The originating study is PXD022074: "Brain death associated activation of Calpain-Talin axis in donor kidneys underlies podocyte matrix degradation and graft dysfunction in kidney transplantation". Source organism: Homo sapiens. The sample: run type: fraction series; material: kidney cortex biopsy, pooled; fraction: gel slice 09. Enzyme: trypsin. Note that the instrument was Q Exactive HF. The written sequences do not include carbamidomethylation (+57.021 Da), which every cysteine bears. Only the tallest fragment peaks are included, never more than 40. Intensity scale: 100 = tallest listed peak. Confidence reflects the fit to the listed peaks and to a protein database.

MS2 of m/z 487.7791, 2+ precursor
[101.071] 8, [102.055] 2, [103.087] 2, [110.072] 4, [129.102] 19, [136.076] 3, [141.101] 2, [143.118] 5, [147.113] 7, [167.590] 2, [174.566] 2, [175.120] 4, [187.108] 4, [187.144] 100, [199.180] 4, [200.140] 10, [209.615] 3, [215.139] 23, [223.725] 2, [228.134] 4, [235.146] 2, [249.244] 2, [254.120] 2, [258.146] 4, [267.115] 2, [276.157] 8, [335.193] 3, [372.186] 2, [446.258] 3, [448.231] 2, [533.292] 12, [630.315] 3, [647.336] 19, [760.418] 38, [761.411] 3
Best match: TLLNSGLEK
Confidence in the match: near certain
Competing matches: none
Modifications: none | Chemical formula: C42H75N11O15 | Mass error: -0.8 ppm | Protein: Spermatogenesis-associated protein 20 (SPATA20, Q8TB22) | Location: 479-487 | Protein's organism: Homo sapiens | Order taken from the database: T1-L2, G6-L7
Peak identities:
* 102.055 = imm(E)
* 129.102 = y1-H2O
* 147.113 = y1
* 187.144 = a2
* 200.140 = int(LN-CO)
* 215.139 = b2
* 228.134 = int(LN)
* 258.146 = y2-H2O
* 276.157 = y2
* 372.186 = int(LNSG)
* 446.258 = y4
* 533.292 = y5
* 630.315 = y6-NH3
* 647.336 = y6
* 760.418 = y7